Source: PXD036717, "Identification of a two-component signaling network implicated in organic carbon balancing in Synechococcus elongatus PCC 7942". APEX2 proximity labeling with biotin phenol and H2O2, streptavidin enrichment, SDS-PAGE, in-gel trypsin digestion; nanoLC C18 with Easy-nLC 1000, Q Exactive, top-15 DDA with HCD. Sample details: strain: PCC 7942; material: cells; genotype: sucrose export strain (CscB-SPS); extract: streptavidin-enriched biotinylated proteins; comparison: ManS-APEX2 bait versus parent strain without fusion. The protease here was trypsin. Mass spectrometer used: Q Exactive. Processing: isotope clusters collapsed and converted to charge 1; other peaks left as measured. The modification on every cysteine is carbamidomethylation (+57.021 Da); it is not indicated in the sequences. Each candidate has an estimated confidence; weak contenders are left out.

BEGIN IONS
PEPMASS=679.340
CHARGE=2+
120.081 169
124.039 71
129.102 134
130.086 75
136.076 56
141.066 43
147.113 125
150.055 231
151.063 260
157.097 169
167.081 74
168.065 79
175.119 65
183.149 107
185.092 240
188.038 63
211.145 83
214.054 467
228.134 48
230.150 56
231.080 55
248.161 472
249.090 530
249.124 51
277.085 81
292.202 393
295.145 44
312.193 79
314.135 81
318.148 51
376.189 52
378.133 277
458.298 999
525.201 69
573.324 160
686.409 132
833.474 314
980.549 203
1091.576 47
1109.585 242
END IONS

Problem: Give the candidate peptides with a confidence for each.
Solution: TM(+15.99)EFFLDPITK, secure

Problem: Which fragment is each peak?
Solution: F immonium (120.081), y1-H2O (129.102), y1-NH3 (130.086), y1 (147.113), internal-PI-CO (183.149), b2-CH4SO (185.092), internal-PI (211.145), y2-H2O (230.150), b2-H2O (231.080), y2 (248.161), b2 (249.090), internal-M(+15.99)E (277.085), internal-FF (295.145), internal-PIT (312.193), b3-CH4SO (314.135), internal-FLD (376.189), b3 (378.133), y4 (458.298), b4 (525.201), y5 (573.324), y6 (686.409), y7 (833.474), y8 (980.549), y9-H2O (1091.576), y9 (1109.585)

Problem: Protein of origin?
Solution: Uncharacterized protein (Synpcc7942_1281, Q31NQ8), residues 152 to 162; the same sequence is also encoded elsewhere (other genes: 1).

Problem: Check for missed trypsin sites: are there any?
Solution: Zero missed sites.

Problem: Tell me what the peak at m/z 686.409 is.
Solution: m/z 686.409, ion y6, the last 6 residues (LDPITK), charge 1+.